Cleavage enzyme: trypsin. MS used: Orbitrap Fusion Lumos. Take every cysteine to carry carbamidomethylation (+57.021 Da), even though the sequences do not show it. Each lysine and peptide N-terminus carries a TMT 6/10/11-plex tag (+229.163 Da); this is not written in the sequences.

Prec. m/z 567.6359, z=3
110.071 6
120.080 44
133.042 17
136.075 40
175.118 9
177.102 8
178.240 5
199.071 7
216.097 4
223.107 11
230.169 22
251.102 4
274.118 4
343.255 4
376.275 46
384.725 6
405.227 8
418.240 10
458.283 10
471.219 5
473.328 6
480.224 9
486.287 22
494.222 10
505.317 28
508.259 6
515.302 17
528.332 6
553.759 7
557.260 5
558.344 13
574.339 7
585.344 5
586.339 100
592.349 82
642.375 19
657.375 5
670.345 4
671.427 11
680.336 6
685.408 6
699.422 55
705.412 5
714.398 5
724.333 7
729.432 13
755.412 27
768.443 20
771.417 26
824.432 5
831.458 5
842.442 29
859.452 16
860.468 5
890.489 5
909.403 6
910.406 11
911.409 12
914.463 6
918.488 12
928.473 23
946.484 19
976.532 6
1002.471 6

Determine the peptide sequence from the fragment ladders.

Precursor record: m/z 567.6359 | charge 3+ | neutral mass 1699.886 Da.

Reading the y ions from the C-terminus, with water plus a proton (19.018) as the start:
y1 376.275: +357.257 = K(+229.16)
y2 505.317: +129.042 = E
y3 592.349: +87.032 = S
y4 755.412: +163.063 = Y
y5 842.442: +87.030 = S
y6 1002.471: +160.029 = C(+57.02)
Spacing between the final y ion and MH+: 698.42 = a gap (residues unknown)

b ladder, starting at 1.007 for a proton, read from the N-terminus:
b1 343.255: +342.248 = L/I with the terminal +229.16
b2 458.283: +115.028 = D
b3 515.302: +57.019 = G
b4 586.339: +71.037 = A
b5 699.422: +113.083 = L/I
b6 859.452: +160.030 = C(+57.02)
b7 946.484: +87.032 = S

Result: LDGALCSYSEK, 1699.886 Da (calculated). The masses do not tell L from I, so that choice is not read from the ladders.

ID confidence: almost certain, 99%
Marked peaks: y_1 +K (376.275) | y_2 +E (505.317) | y_3 +S (592.349) | y_4 +Y (755.412) | y_5 +S (842.442) | y_6 +C (1002.471) | b_1 +L (343.255) | b_2 +D (458.283) | b_3 +G (515.302) | b_4 +A (586.339) | b_5 +L (699.422) | b_6 +C (859.452) | b_7 +S (946.484) | y_3-H2O (574.339) | y_5-H2O (824.432) | b_7-H2O (928.473) | a_4 (558.344) | a_5 (671.427) | a_6 (831.458) | a_7 (918.488) | int. SY-CO (223.107) | int. SY (251.102) | C(cam) immonium (133.042) | Y immonium (136.075) | intact tag (230.169)